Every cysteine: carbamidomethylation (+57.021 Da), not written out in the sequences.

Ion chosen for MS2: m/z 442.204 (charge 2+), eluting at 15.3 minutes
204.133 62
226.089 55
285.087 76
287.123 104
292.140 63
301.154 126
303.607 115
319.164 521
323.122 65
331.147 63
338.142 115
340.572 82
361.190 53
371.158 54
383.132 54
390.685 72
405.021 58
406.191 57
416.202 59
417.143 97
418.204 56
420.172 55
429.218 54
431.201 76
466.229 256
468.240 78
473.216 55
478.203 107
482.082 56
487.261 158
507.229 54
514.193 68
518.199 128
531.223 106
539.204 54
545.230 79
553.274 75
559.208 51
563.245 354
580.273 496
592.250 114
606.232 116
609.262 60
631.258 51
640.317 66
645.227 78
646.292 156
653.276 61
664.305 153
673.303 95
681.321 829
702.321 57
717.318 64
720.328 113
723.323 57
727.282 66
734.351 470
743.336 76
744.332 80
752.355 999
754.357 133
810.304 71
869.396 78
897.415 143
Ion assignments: [(204.133, "y2"), (319.164, "y3"), (466.229, "y4"), (580.273, "y5"), (681.321, "y6"), (752.355, "y7"), (563.245, "y5-17"), (734.351, "y7-18")]
Match: MATNFN[+0.9840]GK
Conf.: strong, 95%
Modified residues: deamidation on N6
Calculated monoisotopic mass: 882.3906 Da
Bonds covered: 6 of 7
Protein: Predicted pyrophosphatase or phosphodiesterase, AlkP superfamily (SAMN05444388_102662, A0A1M5JRF8)
Residues: 141-148

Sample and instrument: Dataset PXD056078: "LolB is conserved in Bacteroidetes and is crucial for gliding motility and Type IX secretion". The sample under study is from Flavobacterium johnsoniae. The protease used was trypsin. Run on timsTOF Pro.